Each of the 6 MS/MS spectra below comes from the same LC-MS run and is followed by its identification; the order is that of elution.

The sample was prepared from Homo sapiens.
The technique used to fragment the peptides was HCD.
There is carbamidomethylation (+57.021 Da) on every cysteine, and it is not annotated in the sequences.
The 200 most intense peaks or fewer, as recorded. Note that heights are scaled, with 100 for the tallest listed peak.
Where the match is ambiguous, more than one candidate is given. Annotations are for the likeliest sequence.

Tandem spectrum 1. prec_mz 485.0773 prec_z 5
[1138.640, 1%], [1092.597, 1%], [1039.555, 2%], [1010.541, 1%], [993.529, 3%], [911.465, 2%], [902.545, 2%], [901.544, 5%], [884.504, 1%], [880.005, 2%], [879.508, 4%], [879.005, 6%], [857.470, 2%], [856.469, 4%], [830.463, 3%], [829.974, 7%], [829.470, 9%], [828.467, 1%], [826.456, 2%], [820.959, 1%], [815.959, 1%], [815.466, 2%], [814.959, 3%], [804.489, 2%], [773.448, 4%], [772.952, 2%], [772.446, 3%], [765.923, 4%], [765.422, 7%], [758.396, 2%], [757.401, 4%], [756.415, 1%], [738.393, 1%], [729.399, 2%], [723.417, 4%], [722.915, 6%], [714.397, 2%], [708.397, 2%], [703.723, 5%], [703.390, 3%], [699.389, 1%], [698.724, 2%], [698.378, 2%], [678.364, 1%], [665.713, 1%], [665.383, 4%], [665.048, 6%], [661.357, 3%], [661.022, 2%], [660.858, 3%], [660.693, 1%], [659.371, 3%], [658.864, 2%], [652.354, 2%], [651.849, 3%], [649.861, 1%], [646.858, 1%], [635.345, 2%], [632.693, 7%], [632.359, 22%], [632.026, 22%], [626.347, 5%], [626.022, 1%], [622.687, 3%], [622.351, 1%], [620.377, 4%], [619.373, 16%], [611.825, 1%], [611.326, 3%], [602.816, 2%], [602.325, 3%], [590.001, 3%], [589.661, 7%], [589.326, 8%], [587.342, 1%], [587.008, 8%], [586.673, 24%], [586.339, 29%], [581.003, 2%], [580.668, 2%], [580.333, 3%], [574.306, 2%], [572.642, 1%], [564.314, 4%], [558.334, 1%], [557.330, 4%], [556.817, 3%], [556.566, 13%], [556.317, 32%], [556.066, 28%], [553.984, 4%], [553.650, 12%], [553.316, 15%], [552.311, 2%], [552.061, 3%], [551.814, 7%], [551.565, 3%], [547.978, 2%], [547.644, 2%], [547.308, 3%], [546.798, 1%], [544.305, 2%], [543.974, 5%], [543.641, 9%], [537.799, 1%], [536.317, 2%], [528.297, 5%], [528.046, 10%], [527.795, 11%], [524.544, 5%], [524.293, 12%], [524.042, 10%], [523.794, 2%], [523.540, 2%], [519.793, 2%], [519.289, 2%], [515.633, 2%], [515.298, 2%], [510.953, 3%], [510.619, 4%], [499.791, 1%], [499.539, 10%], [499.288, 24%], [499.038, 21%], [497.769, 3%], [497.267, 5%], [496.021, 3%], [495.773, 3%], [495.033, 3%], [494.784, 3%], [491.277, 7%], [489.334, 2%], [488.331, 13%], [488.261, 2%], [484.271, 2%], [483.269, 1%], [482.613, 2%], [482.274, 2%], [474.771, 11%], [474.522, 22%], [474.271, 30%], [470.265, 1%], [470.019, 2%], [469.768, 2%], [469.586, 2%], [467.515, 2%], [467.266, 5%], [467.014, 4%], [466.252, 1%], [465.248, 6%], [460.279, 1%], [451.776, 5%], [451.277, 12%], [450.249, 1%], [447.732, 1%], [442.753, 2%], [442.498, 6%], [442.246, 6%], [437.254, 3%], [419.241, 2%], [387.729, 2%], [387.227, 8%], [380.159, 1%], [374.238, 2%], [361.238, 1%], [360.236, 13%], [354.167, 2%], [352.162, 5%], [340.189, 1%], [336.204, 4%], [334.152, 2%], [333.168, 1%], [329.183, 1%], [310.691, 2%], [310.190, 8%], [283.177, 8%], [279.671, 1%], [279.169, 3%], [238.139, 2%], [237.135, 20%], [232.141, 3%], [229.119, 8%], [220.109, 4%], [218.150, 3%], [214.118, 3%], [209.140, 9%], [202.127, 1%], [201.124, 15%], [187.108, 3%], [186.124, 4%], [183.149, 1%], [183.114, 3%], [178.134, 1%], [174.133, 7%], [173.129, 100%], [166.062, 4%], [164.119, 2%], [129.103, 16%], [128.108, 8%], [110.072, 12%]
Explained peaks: 360.236 y3 +GRK, 488.331 y4 +K, 619.373 y5 +M, 310.190 y5^2, 374.238 y6^2 +K, 804.489 y7 +G, 901.544 y8 +P, 451.277 y8^2, 722.915 y14^2, 482.274 y14^3, 772.446 y15^2 +V, 515.298 y15^3, 829.470 y16^2 +N, 553.316 y16^3, 879.005 y17^2 +V, 586.339 y17^3, 632.026 y18^3 +H, 665.048 y19^3 +V, 703.390 y20^3 +D, 201.124 b2 +SI, 129.103 y1-H2O, 714.397 y14-NH3^2, 820.959 y16-NH3^2, 183.114 b2-H2O, 658.864 b13-H2O^2, 173.129 a2, 214.118 int(VGG), 283.177 int(PGK), 336.204 int(VHV), 352.162 int(DVH), 450.249 int(VHVN), 465.248 int(LDVH), 110.072 immonium H, 174.133 a2+i, 202.127 b2+i, 310.691 y5^2+i, 361.238 y3+i, 451.776 y8^2+i, 466.252 int(LDVH)+i, 482.613 y14^3+i, 489.334 y4+i, 515.633 y15^3+i, 553.650 y16^3+i, 553.984 y16^3+2i, 586.673 y17^3+i, 587.008 y17^3+2i, 587.342 y17^3+3i, 620.377 y5+i, 632.359 y18^3+i, 632.693 y18^3+2i, 659.371 b13-H2O^2+i, 665.383 y19^3+i, 665.713 y19^3+2i, 703.723 y20^3+i, 723.417 y14^2+i, 772.952 y15^2+i, 829.974 y16^2+i, 879.508 y17^2+i, 880.005 y17^2+2i, 902.545 y8+i
Sequence: SILDVHVNVGGRSSVPGKMKGRK
Conf.: 99%
Cleavages seen: 14 of 22
Order not shown by the fragments: S1-I2, G10-V15, G21-K23

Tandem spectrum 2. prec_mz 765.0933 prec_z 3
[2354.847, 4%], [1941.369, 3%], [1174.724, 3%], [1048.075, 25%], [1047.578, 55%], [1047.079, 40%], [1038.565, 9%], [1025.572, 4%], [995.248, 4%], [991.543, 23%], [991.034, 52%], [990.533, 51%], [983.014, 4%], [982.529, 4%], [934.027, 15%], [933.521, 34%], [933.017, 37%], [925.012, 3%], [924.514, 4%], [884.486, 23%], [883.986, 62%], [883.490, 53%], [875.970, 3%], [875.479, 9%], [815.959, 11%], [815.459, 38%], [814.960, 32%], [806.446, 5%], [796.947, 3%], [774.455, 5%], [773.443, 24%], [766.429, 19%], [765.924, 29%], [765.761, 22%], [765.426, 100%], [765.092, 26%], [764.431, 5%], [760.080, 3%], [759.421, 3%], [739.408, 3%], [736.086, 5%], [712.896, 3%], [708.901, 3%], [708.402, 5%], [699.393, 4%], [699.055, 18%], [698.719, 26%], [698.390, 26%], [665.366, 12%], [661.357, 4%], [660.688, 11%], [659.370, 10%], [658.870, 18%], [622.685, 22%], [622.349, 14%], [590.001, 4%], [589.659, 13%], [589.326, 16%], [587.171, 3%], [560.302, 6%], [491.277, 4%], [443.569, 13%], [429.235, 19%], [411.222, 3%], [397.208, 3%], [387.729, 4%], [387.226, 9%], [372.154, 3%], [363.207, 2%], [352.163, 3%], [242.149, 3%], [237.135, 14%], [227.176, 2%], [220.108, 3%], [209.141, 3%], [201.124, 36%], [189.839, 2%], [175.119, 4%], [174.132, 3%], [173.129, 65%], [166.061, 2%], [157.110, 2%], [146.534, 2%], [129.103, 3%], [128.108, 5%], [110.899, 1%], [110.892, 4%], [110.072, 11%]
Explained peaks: 175.119 y1 +R, 491.277 y4 +MKG, 773.443 y7 +PGK, 387.226 y7^2, 658.870 y13^2, 708.402 y14^2 +V, 814.960 y16^2 +VN, 883.490 y17^2 +H, 933.017 y18^2 +V, 990.533 y19^2 +D, 660.688 y19^3, 1047.079 y20^2 +L, 698.390 y20^3, 736.086 y21^3 +I, 201.124 b2 +SI, 429.235 b4 +LD, 665.366 b6 +VH, 157.110 y1-H2O, 806.446 y16-NH3^2, 924.514 y18-NH3^2, 1038.565 y20-NH3^2, 411.222 b4-H2O, 173.129 a2, 759.421 prec-NH3^3, 765.092 prec^3, 209.141 int(VH-CO), 227.176 int(IL), 237.135 int(VH), 352.163 int(DVH), 110.072 immonium H, 174.132 a2+i, 387.729 y7^2+i, 659.370 y13^2+i, 698.719 y20^3+i, 699.055 y20^3+2i, 699.393 y20^3+3i, 708.901 y14^2+i, 815.459 y16^2+i, 815.959 y16^2+2i, 883.986 y17^2+i, 884.486 y17^2+2i, 925.012 y18-NH3^2+i, 933.521 y18^2+i, 934.027 y18^2+2i, 991.034 y19^2+i, 991.543 y19^2+2i, 1047.578 y20^2+i, 1048.075 y20^2+2i
Sequence: SILDVHVNVGGRSSVPGKMKGR
Conf.: 90%
Cleavages seen: 11 of 21
Order not shown by the fragments: V7-N8, G10-V15, P16-K18, M19-G21

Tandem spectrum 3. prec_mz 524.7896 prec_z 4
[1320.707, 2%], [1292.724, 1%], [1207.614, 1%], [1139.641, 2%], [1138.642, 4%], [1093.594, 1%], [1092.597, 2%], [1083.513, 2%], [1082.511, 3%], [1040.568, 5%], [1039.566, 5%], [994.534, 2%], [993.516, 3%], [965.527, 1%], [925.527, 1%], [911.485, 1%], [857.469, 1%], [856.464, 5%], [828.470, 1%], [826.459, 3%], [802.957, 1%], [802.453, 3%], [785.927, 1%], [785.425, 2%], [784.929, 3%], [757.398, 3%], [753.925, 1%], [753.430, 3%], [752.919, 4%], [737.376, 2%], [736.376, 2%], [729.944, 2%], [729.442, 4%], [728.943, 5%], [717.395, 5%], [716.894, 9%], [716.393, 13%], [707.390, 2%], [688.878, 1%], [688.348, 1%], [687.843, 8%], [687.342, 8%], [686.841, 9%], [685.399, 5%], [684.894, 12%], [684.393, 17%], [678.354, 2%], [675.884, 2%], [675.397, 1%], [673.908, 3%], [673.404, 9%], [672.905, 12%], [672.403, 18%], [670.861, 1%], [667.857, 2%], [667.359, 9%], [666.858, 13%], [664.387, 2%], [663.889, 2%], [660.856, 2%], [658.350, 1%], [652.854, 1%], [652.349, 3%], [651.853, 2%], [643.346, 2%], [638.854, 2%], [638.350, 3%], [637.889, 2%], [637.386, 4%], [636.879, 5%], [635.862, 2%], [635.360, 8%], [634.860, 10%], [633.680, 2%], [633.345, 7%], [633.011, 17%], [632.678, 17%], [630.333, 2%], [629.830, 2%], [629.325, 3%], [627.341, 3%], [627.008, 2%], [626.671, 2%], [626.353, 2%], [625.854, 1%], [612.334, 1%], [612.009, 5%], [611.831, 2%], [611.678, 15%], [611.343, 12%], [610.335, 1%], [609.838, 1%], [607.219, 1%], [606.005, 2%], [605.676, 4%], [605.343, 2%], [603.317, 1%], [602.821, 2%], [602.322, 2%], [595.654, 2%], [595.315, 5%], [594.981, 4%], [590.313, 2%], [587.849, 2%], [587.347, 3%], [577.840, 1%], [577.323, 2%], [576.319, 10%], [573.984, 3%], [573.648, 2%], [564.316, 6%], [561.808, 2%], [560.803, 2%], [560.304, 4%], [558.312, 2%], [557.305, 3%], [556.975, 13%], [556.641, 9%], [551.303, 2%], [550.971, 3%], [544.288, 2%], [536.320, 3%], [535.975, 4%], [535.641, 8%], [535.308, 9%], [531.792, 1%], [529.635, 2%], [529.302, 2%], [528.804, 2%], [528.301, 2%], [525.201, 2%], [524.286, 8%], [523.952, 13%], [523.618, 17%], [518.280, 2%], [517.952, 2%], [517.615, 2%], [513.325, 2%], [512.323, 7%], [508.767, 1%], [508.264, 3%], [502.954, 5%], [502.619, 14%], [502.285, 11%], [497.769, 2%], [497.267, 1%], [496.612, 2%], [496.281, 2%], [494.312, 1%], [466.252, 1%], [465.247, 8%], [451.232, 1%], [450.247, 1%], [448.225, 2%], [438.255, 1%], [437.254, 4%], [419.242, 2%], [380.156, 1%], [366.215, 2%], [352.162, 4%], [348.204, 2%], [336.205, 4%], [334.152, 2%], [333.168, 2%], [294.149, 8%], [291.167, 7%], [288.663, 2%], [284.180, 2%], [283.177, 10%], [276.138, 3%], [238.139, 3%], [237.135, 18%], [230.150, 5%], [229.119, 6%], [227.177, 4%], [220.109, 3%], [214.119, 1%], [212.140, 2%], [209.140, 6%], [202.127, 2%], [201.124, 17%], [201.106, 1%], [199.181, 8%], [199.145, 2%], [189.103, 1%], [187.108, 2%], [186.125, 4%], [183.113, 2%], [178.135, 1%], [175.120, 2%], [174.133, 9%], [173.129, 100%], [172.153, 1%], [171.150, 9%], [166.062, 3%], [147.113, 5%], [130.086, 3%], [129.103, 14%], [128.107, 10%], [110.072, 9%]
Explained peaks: 147.113 y1 +K, 294.149 y2 +M[+15.9949], 576.319 y5 +PGK, 288.663 y5^2, 531.792 y10^2, 560.304 y11^2 +G, 609.838 y12^2 +V, 666.858 y13^2 +N, 716.393 y14^2 +V, 784.929 y15^2 +H, 556.641 y16^3 +V, 594.981 y17^3 +D, 632.678 y18^3 +L, 201.124 b2 +SI, 528.301 b5 +LDV, 129.103 y1-H2O, 130.086 y1-NH3, 230.150 y2-CH4SO, 276.138 y2-H2O, 512.323 y5-CH4SO, 577.840 y12-CH4SO^2, 634.860 y13-CH4SO^2, 684.393 y14-CH4SO^2, 707.390 y14-H2O^2, 752.919 y15-CH4SO^2, 183.113 b2-H2O, 173.129 a2, 214.119 int(VGG), 283.177 int(PGK), 336.205 int(VHV), 352.162 int(DVH), 450.247 int(VHVN), 451.232 int(DVHV), 465.247 int(LDVH), 110.072 immonium H, 174.133 a2+i, 202.127 b2+i, 284.180 int(PGK)+i, 466.252 int(LDVH)+i, 513.325 y5-CH4SO+i, 556.975 y16^3+i, 557.305 y16^3+2i, 560.803 y11^2+i, 577.323 y5+i, 595.315 y17^3+i, 595.654 y17^3+2i, 610.335 y12^2+i, 633.011 y18^3+i, 633.345 y18^3+2i, 633.680 y18^3+3i, 635.360 y13-CH4SO^2+i, 635.862 y13-CH4SO^2+2i, 667.359 y13^2+i, 667.857 y13^2+2i, 684.894 y14-CH4SO^2+i, 685.399 y14-CH4SO^2+2i, 716.894 y14^2+i, 717.395 y14^2+2i, 785.425 y15^2+i, 785.927 y15^2+2i
Sequence: SILDVHVNVGGRSSVPGKM[+15.9949]K
Conf.: 99%
Cleavages seen: 12 of 19
Order not shown by the fragments: S1-I2, G11-V15, P16-K18

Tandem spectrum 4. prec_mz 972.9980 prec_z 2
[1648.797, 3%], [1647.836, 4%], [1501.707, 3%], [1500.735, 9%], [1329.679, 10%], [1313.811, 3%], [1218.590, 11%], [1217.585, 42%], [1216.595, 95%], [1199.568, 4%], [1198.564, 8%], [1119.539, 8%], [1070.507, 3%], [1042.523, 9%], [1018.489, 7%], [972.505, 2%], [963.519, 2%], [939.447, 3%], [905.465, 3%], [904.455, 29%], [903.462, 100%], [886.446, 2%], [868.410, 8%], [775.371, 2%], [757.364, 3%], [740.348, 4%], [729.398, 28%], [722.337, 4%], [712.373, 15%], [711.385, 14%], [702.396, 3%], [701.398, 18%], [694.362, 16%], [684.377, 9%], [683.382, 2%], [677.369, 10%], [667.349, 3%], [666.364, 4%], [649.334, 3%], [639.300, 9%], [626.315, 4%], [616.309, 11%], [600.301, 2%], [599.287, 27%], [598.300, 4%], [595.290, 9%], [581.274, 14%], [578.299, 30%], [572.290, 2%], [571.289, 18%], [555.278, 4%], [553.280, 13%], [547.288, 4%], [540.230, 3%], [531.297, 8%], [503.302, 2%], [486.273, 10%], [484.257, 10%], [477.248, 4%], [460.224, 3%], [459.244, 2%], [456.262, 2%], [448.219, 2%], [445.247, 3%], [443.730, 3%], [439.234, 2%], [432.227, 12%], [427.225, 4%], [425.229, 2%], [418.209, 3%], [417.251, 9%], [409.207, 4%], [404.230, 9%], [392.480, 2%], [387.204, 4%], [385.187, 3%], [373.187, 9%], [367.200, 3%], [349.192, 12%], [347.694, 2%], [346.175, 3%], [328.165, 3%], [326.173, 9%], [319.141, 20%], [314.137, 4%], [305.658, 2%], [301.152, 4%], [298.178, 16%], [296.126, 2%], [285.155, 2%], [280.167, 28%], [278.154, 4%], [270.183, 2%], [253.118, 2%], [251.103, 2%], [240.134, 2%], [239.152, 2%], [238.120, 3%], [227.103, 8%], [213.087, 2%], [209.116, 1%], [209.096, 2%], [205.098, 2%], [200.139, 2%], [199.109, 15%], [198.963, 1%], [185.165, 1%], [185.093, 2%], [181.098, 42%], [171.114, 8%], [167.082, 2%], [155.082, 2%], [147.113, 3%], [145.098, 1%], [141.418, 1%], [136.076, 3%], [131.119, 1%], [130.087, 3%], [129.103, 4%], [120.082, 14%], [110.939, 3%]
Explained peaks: 147.113 y1 +K, 278.154 y2 +M, 349.192 y3 +A, 477.248 y4 +Q, 578.299 y5 +T, 677.369 y6 +V, 903.462 y8 +PE, 1018.489 y9 +D, 1119.539 y10 +T, 1216.595 y11 +P, 1329.679 y12 +L, 1500.735 y14 +GN, 199.109 b2 +PT, 298.178 b3 +V, 445.247 b4 +F, 616.309 b6 +GN, 729.398 b7 +L, 1042.523 b10 +PTD, 129.103 y1-H2O, 130.087 y1-NH3, 460.224 y4-NH3, 886.446 y8-NH3, 181.098 b2-H2O, 280.167 b3-H2O, 484.257 b5-H2O, 598.300 b6-H2O, 599.287 b6-NH3, 711.385 b7-H2O, 712.373 b7-NH3, 171.114 a2, 270.183 a3, 417.251 a4, 701.398 a7, 185.093 int(DP-CO), 205.098 int(FG), 213.087 int(DP), 227.103 int(PE), 285.155 int(GNL), 296.126 int(PTD-H2O), 301.152 int(TQA), 314.137 int(PTD), 319.141 int(FGN), 326.173 int(PEV), 418.209 int(VFGN), 432.227 int(FGNL), 540.230 int(PTDPE), 555.278 int(PEVTQ), 626.315 int(PEVTQA), 639.300 int(PTDPEV), 120.082 immonium F, 702.396 a7+i
Sequence: PTVFGNLPTDPEVTQAMK
Conf.: 99%
Cleavages seen: 14 of 17
Order not shown by the fragments: P1-T2, G5-N6, P11-E12

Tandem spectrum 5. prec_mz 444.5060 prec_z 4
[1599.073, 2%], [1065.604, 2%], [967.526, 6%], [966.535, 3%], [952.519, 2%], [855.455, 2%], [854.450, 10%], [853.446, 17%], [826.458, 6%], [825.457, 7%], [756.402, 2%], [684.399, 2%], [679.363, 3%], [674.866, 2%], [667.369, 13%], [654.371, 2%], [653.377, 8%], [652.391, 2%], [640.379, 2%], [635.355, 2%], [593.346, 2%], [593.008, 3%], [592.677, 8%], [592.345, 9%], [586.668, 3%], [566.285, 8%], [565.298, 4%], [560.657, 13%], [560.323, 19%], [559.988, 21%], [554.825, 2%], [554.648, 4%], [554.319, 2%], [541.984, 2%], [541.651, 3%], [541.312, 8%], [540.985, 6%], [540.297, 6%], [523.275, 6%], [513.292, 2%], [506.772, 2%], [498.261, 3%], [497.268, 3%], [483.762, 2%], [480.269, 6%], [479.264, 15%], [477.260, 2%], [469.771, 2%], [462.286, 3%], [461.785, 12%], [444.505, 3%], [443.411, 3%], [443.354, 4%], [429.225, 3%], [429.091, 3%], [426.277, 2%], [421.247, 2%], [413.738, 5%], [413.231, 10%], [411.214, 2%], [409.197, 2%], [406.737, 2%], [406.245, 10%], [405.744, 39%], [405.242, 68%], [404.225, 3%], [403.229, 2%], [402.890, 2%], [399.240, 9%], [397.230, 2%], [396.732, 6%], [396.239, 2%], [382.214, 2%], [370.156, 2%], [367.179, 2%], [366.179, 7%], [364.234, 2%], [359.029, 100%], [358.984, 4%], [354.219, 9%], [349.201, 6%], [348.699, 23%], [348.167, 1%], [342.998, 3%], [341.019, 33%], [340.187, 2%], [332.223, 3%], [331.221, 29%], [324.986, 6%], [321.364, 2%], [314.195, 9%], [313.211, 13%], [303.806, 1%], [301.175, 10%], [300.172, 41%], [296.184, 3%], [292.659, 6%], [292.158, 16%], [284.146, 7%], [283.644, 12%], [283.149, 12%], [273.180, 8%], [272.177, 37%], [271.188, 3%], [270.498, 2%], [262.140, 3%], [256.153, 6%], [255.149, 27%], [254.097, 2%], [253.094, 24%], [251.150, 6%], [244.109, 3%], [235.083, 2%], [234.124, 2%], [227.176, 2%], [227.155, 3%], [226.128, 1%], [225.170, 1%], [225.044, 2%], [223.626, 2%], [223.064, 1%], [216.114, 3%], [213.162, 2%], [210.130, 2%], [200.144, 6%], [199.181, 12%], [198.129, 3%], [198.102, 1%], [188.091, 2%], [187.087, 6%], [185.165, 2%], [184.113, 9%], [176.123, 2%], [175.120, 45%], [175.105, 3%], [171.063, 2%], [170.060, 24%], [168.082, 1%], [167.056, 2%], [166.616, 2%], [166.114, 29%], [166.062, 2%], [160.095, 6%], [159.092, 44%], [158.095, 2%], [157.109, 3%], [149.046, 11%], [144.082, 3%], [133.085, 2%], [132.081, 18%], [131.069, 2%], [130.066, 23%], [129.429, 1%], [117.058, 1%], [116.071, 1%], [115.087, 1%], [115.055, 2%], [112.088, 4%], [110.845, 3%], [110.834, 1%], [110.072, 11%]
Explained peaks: 175.120 y1 +R, 331.221 y2 +R, 166.114 y2^2, 223.626 y3^2 +D, 292.158 y4^2 +H, 348.699 y5^2 +I, 405.242 y6^2 +L, 270.498 y6^3, 461.785 y7^2 +I, 554.825 y8^2 +W, 540.985 y12^3, 559.988 y13^3 +G, 497.268 b4, 667.369 b6 +LG, 853.446 b7 +W, 966.535 b8 +I, 157.109 y1-H2O, 158.095 y1-NH3, 313.211 y2-H2O, 314.195 y2-NH3, 429.225 y3-NH3, 565.298 y4-H2O, 566.285 y4-NH3, 283.149 y4-H2O^2, 283.644 y4-NH3^2, 679.363 y5-NH3, 340.187 y5-NH3^2, 396.239 y6-H2O^2, 396.732 y6-NH3^2, 825.457 a7, 444.505 prec^4, 199.181 int(IL-CO), 216.114 int(GW-CO), 227.176 int(IL), 244.109 int(GW), 251.150 int(IH), 253.094 int(HD), 272.177 int(WI-CO), 300.172 int(WI), 364.234 int(LIH), 366.179 int(IHD), 409.197 int(HDR), 479.264 int(LIHD), 513.292 int(GWRL), 110.072 immonium H, 112.088 immonium R-NH3, 159.092 immonium W, 160.095 immonium W+i, 166.616 y2^2+i, 176.123 y1+i, 254.097 int(HD)+i, 273.180 int(WI-CO)+i, 284.146 y4-NH3^2+i, 292.659 y4^2+i, 301.175 int(WI)+i, 332.223 y2+i, 349.201 y5^2+i, 367.179 int(IHD)+i, 397.230 y6-NH3^2+i, 405.744 y6^2+i, 406.245 y6^2+2i, 462.286 y7^2+i, 480.269 int(LIHD)+i, 560.323 y13^3+i, 560.657 y13^3+2i, 826.458 a7+i, 854.450 b7+i, 855.455 b7+2i
Sequence: PGWRLGWILIHDRR
Conf.: 99%
Cleavages seen: 11 of 13
Order not shown by the fragments: W3-R4, L5-G6

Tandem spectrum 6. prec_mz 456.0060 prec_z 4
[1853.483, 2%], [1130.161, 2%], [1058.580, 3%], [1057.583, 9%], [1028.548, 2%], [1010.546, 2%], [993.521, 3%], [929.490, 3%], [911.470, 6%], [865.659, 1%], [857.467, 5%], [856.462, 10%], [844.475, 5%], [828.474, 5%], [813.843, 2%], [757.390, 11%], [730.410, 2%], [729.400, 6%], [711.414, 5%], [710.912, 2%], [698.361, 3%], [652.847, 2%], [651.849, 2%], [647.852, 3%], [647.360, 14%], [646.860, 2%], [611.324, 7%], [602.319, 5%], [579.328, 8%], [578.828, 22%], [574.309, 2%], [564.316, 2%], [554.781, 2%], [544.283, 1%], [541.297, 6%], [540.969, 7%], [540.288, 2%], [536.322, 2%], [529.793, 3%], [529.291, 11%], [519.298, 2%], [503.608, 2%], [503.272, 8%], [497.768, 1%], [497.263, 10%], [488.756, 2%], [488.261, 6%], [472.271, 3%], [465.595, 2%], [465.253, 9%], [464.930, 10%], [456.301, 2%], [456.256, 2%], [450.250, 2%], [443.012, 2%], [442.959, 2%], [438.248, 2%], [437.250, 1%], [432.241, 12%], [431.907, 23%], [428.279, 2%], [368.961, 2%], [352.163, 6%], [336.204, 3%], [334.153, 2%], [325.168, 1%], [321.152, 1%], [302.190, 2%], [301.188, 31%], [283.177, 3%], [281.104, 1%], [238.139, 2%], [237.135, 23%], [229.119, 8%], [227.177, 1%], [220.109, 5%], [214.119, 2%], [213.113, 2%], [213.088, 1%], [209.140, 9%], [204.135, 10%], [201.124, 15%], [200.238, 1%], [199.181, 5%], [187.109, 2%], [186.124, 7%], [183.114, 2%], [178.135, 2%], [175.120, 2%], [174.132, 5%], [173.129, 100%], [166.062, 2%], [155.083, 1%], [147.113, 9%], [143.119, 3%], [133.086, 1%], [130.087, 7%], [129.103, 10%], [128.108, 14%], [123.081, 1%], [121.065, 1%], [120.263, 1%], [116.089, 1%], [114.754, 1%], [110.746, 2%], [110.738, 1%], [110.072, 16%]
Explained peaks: 147.113 y1 +K, 204.135 y2 +G, 301.188 y3 +P, 844.475 y9, 472.271 y10^2 +V, 1057.583 y11 +N, 529.291 y11^2, 578.828 y12^2 +V, 647.360 y13^2 +H, 431.907 y13^3, 464.930 y14^3 +V, 503.272 y15^3 +D, 540.969 y16^3 +L, 201.124 b2 +SI, 129.103 y1-H2O, 130.087 y1-NH3, 186.124 y2-H2O, 187.109 y2-NH3, 283.177 y3-H2O, 183.114 b2-H2O, 173.129 a2, 155.083 int(PG), 199.181 int(IL-CO), 209.140 int(VH-CO), 214.119 int(VN), 227.177 int(IL), 229.119 int(LD), 237.135 int(VH), 336.204 int(VHV), 352.163 int(DVH), 450.250 int(VHVN), 110.072 immonium H, 174.132 a2+i, 238.139 int(VH)+i, 302.190 y3+i, 432.241 y13^3+i, 503.608 y15^3+i, 529.793 y11^2+i, 579.328 y12^2+i, 1058.580 y11+i
Sequence: SILDVHVNVGGRSSVPGK
Conf.: 99%
Cleavages seen: 11 of 17
Order not shown by the fragments: S1-I2, G10-V15